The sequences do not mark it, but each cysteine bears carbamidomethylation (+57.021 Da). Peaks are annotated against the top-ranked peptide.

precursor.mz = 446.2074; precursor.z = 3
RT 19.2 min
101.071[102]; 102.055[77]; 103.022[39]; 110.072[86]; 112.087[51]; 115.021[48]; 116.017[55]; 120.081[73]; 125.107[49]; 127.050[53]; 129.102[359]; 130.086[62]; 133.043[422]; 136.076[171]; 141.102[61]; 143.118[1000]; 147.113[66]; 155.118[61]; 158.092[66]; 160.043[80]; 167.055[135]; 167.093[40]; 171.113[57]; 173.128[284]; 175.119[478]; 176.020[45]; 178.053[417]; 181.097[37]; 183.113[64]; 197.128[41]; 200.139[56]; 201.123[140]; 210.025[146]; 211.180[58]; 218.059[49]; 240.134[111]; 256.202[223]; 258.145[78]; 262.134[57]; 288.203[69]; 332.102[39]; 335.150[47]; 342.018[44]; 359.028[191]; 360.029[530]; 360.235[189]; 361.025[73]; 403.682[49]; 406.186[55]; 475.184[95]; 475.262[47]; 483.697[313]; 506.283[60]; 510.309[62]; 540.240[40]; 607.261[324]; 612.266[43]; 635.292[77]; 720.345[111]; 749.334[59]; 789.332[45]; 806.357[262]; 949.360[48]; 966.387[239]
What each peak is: y1+ +R 175.119, y3+ +GK 360.235, y4+ +D 475.262, y5+ +C 635.292, y6+ +N 749.334, y7+ +G 806.357, y7++ 403.682, y8+ +C 966.387, y8++ 483.697, y9++ +I 540.240, y11++ +SG 612.266, b2+ +LS 201.123, b3+ +G 258.145, y1-NH3+ 158.092, y7-NH3+ 789.332, y8-NH3+ 949.360, y8-NH3++ 475.184, b2-H2O+ 183.113, b3-H2O+ 240.134, a2+ 173.128, CGN internal 332.102, Imm-R-NH3 112.087, Imm-C(cam) 133.043
Top candidate: LSGICGNCDGKR
ID confidence: 0.99
Modified residues: only the fixed ones | Molecular formula: C51H89N19O19S2 | Calculated mass: 1335.6024 Da | Precursor error: -1.5 ppm | Backbone bonds with an ion: 10 of 11 | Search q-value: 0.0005 | Order not fixed by the main ion series: G10-K11

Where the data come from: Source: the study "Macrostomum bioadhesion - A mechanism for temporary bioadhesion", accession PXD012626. The sample was sourced from Macrostomum lignano. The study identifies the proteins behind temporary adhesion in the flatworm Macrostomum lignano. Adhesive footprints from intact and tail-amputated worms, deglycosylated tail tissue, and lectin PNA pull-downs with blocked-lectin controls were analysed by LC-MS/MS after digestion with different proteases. The peptides result from digestion with trypsin. Data were collected with HCD fragmentation on Q Exactive.